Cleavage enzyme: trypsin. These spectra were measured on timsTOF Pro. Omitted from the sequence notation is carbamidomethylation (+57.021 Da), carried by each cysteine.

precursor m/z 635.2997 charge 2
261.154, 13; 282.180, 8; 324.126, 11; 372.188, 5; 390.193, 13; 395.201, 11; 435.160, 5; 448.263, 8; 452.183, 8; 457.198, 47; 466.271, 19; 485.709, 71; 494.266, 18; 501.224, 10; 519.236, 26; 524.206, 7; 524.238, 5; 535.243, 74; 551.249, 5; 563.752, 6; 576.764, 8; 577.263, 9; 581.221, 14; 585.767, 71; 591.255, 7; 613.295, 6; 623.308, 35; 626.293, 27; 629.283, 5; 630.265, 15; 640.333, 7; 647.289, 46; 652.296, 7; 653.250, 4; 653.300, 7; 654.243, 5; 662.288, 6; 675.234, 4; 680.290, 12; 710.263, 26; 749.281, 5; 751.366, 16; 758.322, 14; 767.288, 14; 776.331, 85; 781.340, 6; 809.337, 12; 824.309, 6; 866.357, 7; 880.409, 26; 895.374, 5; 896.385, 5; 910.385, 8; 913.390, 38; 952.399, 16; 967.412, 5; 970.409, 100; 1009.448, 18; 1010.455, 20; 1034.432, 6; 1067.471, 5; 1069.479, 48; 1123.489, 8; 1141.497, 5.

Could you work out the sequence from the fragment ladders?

The neutral mass calculated from the precursor m/z 635.2997 and charge 2+ is 1268.585 Da.

Beginning at water plus a proton (19.018), read the y ions from the C-terminus:
y ion 261.154: +242.136 = maybe E + L/I, or K + N; order not shown
y ion 390.193: +129.039 = E
y ion 519.236: +129.043 = E
y ion 647.289: +128.053 = Q
y ion 776.331: +129.042 = E
y ion 913.390: +137.059 = H
y ion 970.409: +57.019 = G
y ion 1069.479: +99.070 = V
MH+ exceeds the last y ion by 200.11, corresponding to maybe L/I + S, or T + V; order not shown

Starting from a proton (1.007), the b series reads from the N-terminus:
b ion 494.266: +493.259 = a gap that this step does not resolve
b ion 623.308: +129.042 = E
b ion 751.366: +128.058 = Q
b ion 880.409: +129.043 = E
b ion 1009.448: +129.039 = E
b ion 1123.489: +114.041 = maybe N, or G + G
Step from the final b ion to the whole peptide (MH+ - H2O): 128.09 = K

Result: {200.11}VGHEQEE{114.041}K, incomplete where a mass is shown.

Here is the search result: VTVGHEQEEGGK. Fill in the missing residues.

VT accounts for the 200.11 gap (calc. 200.116).
GG accounts for the 114.041 gap (calc. 114.043).
Calculated mass 1268.600 Da; observed 1268.585 Da.

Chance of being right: 0.99
Peak assignments: 261.15 (y3), 390.19 (y4), 519.24 (y5), 647.29 (y6), 776.33 (y7), 913.39 (y8), 457.20 (y8²⁺), 970.41 (y9), 485.71 (y9²⁺), 1069.48 (y10), 535.24 (y10²⁺), 585.77 (y11²⁺), 494.27 (b5), 623.31 (b6), 751.37 (b7), 880.41 (b8), 1009.45 (b9), 1123.49 (b11), 501.22 (y5-H2O), 629.28 (y6-H2O), 630.27 (y6-NH3), 758.32 (y7-H2O), 895.37 (y8-H2O), 952.40 (y9-H2O), 576.76 (y11-H2O²⁺), 282.18 (b3-H2O), 466.27 (a5), 626.29 (precursor-H2O²⁺), 324.13 (int(GHE)), 395.20 (int(TVGH)), 452.18 (int(GHEQ)), 524.21 (int(HEQE)), 577.26 (y11-H2O²⁺+i), 896.39 (y8-H2O+i), 1010.46 (b9+i)